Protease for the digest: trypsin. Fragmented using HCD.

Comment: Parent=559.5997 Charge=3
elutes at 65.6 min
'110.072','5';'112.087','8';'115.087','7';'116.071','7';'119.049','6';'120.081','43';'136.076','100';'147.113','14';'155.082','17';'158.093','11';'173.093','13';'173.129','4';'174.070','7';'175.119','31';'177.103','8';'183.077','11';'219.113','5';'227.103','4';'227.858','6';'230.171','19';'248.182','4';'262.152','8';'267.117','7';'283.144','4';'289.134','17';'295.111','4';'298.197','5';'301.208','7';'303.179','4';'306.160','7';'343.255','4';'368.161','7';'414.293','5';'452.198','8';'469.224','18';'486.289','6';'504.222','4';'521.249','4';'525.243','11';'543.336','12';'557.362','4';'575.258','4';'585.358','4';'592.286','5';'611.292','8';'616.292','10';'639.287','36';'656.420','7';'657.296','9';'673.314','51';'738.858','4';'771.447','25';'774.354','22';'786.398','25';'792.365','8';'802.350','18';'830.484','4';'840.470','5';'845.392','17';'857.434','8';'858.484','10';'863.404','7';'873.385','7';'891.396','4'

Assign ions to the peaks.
{"175.119": "y1", "306.160": "y2", "469.224": "y3", "616.292": "y4", "673.314": "y5", "786.398": "y6", "857.434": "y7", "738.858": "y12^2", "657.296": "b6", "891.396": "b8", "158.093": "y1-17", "289.134": "y2-17", "452.198": "y3-17", "183.077": "b2-18", "525.243": "b5-18", "639.287": "b6-18", "802.350": "b7-18", "873.385": "b8-18", "173.093": "a2", "863.404": "a8", "267.117": "int(YM-28)", "295.111": "int(YM)", "368.161": "int(GFY)", "112.087": "imm R-17", "120.081": "imm F", "136.076": "imm Y"}

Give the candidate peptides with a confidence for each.
EAADRNYALGFYMR
ID confidence: high, 99%

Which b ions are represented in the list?
b6 and b8.

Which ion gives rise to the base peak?
Ion imm Y is the peak at m/z 136.076: the immonium ion of tyrosine.

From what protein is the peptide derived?
glutaminase (Gls, Q1RL13), residues 366 to 379 (shared; other genes: 1).

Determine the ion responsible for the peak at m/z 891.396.
m/z 891.396 represents b8, namely the first 8 residues (EAADRNYA), charge 1+.